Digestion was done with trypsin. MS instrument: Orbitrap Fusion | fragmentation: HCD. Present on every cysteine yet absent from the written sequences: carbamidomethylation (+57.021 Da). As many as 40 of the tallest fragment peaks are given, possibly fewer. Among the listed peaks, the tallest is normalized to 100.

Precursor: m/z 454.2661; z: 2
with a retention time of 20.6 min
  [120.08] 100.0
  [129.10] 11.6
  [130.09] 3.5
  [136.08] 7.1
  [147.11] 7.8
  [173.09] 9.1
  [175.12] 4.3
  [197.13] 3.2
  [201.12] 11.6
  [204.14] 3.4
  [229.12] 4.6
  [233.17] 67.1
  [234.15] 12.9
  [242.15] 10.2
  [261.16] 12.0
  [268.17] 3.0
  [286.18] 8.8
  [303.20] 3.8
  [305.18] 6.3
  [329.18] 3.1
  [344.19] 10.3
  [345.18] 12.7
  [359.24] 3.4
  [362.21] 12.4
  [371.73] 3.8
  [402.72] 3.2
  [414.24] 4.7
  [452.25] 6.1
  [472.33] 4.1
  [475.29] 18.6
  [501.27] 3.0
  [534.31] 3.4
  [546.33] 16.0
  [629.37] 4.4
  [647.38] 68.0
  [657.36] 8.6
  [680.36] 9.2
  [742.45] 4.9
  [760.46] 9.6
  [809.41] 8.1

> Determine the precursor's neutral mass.
Multiplying (m/z − 1.00728) by 2 gives a neutral mass of 906.518 Da.

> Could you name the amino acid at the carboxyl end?
Lysine, symbol K.

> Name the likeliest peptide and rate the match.
FLTALQSK
Match confidence: confident, 99%
Also possible: none in contention

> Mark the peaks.
- 147.11: y1 +K
- 234.15: y2 +S
- 475.29: y4 +LQ
- 647.38: y6 +TA
- 760.46: y7 +L
- 261.16: b2 +FL
- 362.21: b3 +T
- 546.33: b5 +AL
- 129.10: y1-H2O
- 130.09: y1-NH3
- 345.18: y3-NH3
- 629.37: y6-H2O
- 742.45: y7-H2O
- 371.73: y7-H2O(2+)
- 344.19: b3-H2O
- 657.36: b6-NH3
- 233.17: a2
- 173.09: internal-TA
- 242.15: internal-LQ
- 268.17: internal-LTA-H2O
- 286.18: internal-LTA
- 329.18: internal-LQS
- 414.24: internal-TALQ
- 120.08: immonium F

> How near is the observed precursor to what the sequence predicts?
Error in ppm: +0.2 (calculated m/z 454.2660).

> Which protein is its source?
Small ribosomal subunit protein bS20 (rpsT, Q1PYZ4, Kuenenia stuttgartiensis), residues 35 to 42.

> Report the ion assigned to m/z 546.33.
m/z 546.33 is b5: the first 5 residues (FLTAL), charge 1+.